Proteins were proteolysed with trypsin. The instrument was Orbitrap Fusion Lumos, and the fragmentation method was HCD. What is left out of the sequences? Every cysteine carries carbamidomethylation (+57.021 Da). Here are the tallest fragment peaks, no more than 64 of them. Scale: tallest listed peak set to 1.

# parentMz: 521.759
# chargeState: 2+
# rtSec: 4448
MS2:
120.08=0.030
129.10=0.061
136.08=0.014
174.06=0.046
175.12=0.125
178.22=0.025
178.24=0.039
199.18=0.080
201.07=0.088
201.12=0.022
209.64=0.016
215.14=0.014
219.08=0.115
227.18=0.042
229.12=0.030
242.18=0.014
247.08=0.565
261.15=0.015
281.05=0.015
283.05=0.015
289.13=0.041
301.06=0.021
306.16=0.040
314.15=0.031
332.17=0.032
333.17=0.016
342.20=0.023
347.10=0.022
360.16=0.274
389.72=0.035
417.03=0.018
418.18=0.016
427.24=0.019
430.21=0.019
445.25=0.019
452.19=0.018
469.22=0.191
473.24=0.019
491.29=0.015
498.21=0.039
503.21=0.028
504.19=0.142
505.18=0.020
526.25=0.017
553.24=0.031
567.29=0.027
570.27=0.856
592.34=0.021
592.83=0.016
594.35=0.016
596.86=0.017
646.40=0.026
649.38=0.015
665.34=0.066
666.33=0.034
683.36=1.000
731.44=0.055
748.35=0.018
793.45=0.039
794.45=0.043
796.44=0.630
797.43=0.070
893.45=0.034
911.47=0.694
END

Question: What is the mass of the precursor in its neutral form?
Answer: It comes to 1041.503 Da, via (m/z − 1.00728) × 2.

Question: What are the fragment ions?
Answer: {"y1 +R": 175.12, "y2 +M": 306.16, "y3 +Y": 469.22, "y4 +T": 570.27, "y5 +L": 683.36, "y6 +I": 796.44, "y7 +D": 911.47, "b2 +MD": 247.08, "b3 +I": 360.16, "b4 +L": 473.24, "y2-17": 289.13, "y3-17": 452.19, "y4-17": 553.24, "y5-18": 665.34, "y5-17": 666.33, "y5-18^2": 333.17, "y6-18^2": 389.72, "y7-18": 893.45, "a2": 219.08, "a3": 332.17, "a4": 445.25, "internal IL-28": 199.18, "internal DI-28": 201.12, "internal LT": 215.14, "internal IL": 227.18, "internal DI": 229.12, "internal DIL": 342.20, "internal ILTY": 491.29, "imm Y": 136.08}

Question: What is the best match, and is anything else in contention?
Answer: {"MDILTYMR": "confident"}